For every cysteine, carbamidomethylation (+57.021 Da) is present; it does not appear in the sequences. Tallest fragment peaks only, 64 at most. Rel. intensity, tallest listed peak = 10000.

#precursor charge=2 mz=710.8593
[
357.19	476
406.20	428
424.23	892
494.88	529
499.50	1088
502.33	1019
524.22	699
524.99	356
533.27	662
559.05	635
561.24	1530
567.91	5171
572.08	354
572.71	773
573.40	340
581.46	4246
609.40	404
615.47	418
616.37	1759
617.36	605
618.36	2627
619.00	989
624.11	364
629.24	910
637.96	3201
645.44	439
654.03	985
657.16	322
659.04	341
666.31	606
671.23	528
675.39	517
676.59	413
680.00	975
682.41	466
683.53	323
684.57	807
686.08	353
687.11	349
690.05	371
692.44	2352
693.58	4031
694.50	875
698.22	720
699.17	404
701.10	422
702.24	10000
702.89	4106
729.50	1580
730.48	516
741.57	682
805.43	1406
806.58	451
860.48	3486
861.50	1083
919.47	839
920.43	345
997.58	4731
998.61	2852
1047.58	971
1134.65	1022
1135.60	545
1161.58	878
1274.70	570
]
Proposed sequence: NATHHMINGANLK, very strong, 99%
Mods: none
Molecular formula: C59H97N21O18S
Calculated monoisotopic mass: 1419.7041 Da
Mass error: -0.0 ppm
Share of listed intensity explained: 71%
Bond coverage: 11 of 12
Protein: Phosphoglycerate dehydrogenase (CHLRE_07g344550v5, A0A2K3DKU5)
Residues: 304-316
Precursor neutral mass: 1419.704 Da
Fragment matches:
[
357.19	476 y_3-NH3
406.20	428 b_4-H2O
424.23	892 b_4
494.88	529 none
499.50	1088 y_9++
502.33	1019 y_5
524.22	699 none
524.99	356 none
533.27	662 a_5
559.05	635 none
561.24	1530 b_5
567.91	5171 y_10++
572.08	354 none
572.71	773 none
573.40	340 none
581.46	4246 b_11++
609.40	404 none
615.47	418 none
616.37	1759 y_6
617.36	605 y_6 iso1
618.36	2627 y_11++
619.00	989 none
624.11	364 none
629.24	910 none
637.96	3201 b_12++
645.44	439 none
654.03	985 y_12++
657.16	322 none
659.04	341 none
666.31	606 none
671.23	528 none
675.39	517 b_6-NH3
676.59	413 none
680.00	975 none
682.41	466 none
683.53	323 none
684.57	807 none
686.08	353 none
687.11	349 none
690.05	371 none
692.44	2352 b_6
693.58	4031 none
694.50	875 none
698.22	720 none
699.17	404 none
701.10	422 none
702.24	10000 precursor-H2O++
702.89	4106 none
729.50	1580 y_7
730.48	516 y_7 iso1
741.57	682 none
805.43	1406 b_7
806.58	451 b_7 iso1
860.48	3486 y_8
861.50	1083 y_8 iso1
919.47	839 b_8
920.43	345 b_8 iso1
997.58	4731 y_9
998.61	2852 y_9 iso1
1047.58	971 b_10
1134.65	1022 y_10
1135.60	545 y_10 iso1
1161.58	878 b_11
1274.70	570 b_12
]

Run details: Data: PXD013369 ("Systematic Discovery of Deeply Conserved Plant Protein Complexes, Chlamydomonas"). The sample material stems from Chlamydomonas reinhardtii. Sample details: run type: fraction series; strain: UTEX 2337 (cell wall-less); material: whole cells; extract: nuclear extract (CelLytic PN kit); method: size exclusion fractionation (BioSep-SEC-s4000), Orbitrap Fusion; fraction: 27. The peptides result from digestion with trypsin. Fragment tolerance: 0.5 m/z.